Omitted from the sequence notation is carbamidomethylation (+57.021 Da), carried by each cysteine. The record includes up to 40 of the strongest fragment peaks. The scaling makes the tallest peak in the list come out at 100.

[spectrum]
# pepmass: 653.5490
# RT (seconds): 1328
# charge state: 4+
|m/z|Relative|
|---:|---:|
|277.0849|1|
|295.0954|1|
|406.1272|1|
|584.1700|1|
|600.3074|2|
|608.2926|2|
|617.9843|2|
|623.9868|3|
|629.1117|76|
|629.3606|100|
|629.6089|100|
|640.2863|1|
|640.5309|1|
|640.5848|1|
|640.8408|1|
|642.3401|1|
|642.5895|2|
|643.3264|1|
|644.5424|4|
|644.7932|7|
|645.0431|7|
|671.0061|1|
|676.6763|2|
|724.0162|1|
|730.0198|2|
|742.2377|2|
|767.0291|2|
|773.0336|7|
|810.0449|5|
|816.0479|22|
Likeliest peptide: KAQAETGEVKGHYLNATAGTCEEM[+15.9949] (85%)
Mass error: -0.8 ppm | Intensity explained: 13% | Backbone bonds with an ion: 6 of 23 | Protein: Ribulose bisphosphate carboxylase large chain (rbcL, P00877) | Observed mass: 2610.167 Da | Termini: one end was not made by the enzyme
Matched peaks: y2 (295.0954); y4 (584.1700); y6 (742.2377); b17^3 (600.3074); b18^3 (623.9868); b20^3 (676.6763); b21^3 (730.0198); b22^3 (773.0336); b23^3 (816.0479); y2-18 (277.0849); y3-18 (406.1272)

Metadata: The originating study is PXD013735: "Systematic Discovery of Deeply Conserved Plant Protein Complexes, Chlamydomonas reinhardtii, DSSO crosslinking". The sample analysed here came from Chlamydomonas reinhardtii. Sample details: run type: fraction series; strain: UTEX 90; material: whole-cell native extract; treatment: DSSO crosslinking (0.5 mM, 1 hour); extract: size exclusion chromatography fraction of native extract; fraction: SEC fraction 19. The proteins were cleaved with chymotrypsin. MS2 spectra: CID, acquired on Orbitrap Fusion Lumos.